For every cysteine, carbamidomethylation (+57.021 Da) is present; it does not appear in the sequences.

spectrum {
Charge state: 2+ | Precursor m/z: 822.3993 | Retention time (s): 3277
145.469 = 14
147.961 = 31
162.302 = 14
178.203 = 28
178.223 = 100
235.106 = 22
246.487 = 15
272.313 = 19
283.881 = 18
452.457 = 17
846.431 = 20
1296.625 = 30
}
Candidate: AYLGDTSEAK[GG]EFAK
Est. probability: 0.50
Other contenders: AYLGDTSEAKEFAK[GG] (0.05)
The doubt is over which residue is modified.
Measured neutral mass: 1642.784 Da
Ions assigned under the best match: y11 1296.625 | b2 235.106

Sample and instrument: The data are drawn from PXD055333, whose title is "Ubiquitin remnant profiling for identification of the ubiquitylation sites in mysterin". Sample source (organism): Homo sapiens. Sample conditions: strain: HEK293T; material: cells; genotype: mysterin RZ finger mutant (H4509A) overexpression; extract: K-ε-GG ubiquitin remnant peptide enrichment. enzyme=trypsin. Acquisition: HCD on Orbitrap Fusion Lumos.